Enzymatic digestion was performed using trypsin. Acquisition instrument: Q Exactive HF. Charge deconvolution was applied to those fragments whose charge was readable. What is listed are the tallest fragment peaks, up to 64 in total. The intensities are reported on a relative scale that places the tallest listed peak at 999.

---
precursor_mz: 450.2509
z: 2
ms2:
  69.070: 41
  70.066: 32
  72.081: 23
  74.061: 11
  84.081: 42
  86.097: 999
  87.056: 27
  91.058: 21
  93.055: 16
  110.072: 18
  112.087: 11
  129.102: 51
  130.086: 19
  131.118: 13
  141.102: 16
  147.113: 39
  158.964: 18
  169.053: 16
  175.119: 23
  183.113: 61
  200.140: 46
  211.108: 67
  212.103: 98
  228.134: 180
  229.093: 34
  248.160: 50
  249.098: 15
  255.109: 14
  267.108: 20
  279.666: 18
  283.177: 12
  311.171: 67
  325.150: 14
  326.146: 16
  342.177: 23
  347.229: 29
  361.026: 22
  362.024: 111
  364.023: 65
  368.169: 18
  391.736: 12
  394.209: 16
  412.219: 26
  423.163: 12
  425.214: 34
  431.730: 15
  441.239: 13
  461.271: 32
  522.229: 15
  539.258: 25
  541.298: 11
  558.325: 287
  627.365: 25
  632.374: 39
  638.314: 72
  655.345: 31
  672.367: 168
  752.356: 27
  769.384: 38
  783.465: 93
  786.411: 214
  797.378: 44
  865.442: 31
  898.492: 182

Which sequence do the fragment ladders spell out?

Converting the precursor at m/z 450.2509 (2+) to neutral mass gives 898.487 Da.

y ions: C-terminus first, starting mass water plus a proton (19.018):
y1 147.113: +128.095 = K
y2 248.160: +101.047 = T
y3 347.229: +99.069 = V
y4 461.271: +114.042 = N
y5 558.325: +97.054 = P
y6 672.367: +114.042 = N
y7 786.411: +114.044 = N
Last y ion to MH+: 113.08 = L/I

Start at 1.007 (a proton) and follow the b series from the N-terminus:
b2 228.134: +227.127 = a gap that may be A + R, or L/I + N, or Q + V (this step gives no order)
b3 342.177: +114.043 = N

INNPNVTK is the matched peptide, and its calculated mass is 898.487 Da. The masses do not tell L from I, so that choice is not read from the ladders.

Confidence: very high
Ion assignments: 86.097 [Imm-L/I], 558.325 [y5], 786.411 [y7], 228.134 [b2], 672.367 [y6], 212.103 [internal NP], 211.108 [b2-NH3], 311.171 [internal PNV], 129.102 [y1-H2O], 248.160 [y2], 200.140 [a2], 84.081 [Imm-K-NH3], 147.113 [y1], 769.384 [y7-NH3], 425.214 [internal NPNV], 229.093 [internal NN], 70.066 [Imm-P], 461.271 [y4], 655.345 [y6-NH3], 347.229 [y3], 87.056 [Imm-N], 412.219 [internal PNVT], 342.177 [b3], 72.081 [Imm-V], 130.086 [y1-NH3], 279.666 [y5++], 326.146 [internal NNP], 325.150 [b3-NH3], 74.061 [Imm-T], 541.298 [y5-NH3]